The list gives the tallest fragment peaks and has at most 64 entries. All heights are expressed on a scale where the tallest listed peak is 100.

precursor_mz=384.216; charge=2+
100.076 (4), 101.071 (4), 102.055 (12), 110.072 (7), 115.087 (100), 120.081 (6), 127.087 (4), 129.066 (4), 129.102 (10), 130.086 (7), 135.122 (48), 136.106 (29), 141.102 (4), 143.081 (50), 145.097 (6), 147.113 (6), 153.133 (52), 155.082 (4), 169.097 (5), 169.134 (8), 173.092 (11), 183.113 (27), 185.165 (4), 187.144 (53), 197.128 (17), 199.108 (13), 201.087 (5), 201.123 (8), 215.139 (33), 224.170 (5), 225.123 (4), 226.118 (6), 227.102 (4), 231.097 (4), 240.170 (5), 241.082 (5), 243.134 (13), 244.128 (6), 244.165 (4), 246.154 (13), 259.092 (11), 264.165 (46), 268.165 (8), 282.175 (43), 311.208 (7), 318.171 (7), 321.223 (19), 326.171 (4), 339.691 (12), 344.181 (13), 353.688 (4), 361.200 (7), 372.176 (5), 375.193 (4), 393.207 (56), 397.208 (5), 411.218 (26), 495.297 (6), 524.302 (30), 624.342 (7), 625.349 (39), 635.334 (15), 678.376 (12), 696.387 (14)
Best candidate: AATLEEK[Label:13C(6)], 0.99
Mods: a heavy SILAC label on K7 | Formula: C26[13C]6H56N8O13 | Theoretical neutral mass: 766.4168 Da | Share of listed intensity explained: 76% | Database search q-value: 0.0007 | Source protein: Myosin-14 (Myh14, Q6URW6) | Position in protein: 1746-1752 | Organism: Mus musculus | Precursor neutral mass: 766.417 Da
Interpreted peaks:
* 115.09 = a2
* 393.21 = y3-H2O
* 187.14 = int. TL-CO
* 153.13 = y1
* 143.08 = b2
* 135.12 = y1-H2O
* 264.17 = y2-H2O
* 282.18 = y2
* 625.35 = y5
* 215.14 = int. TL
* 524.30 = y4
* 136.11 = y1-NH3
* 411.22 = y3
* 197.13 = int. TL-H2O
* 696.39 = y6
* 344.18 = int. TLE
* 243.13 = int. LE
* 678.38 = y6-H2O
* 339.69 = y6-H2O++
* 102.06 = imm E
* 173.09 = int. AT
* 259.09 = int. EE
* 145.10 = int. AT-CO
* 226.12 = b3-H2O
* 244.13 = b3
* 241.08 = int. EE-H2O
* 372.18 = int. LEE
* 225.12 = int. LE-H2O
* 155.08 = int. AT-H2O
* 326.17 = int. TLE-H2O
* 231.10 = int. EE-CO

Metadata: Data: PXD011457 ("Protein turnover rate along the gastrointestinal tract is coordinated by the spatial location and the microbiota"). Sample from Mus musculus. Sample conditions: treatment: germ-free. Proteins were cut into peptides with trypsin. The fragments were produced by HCD.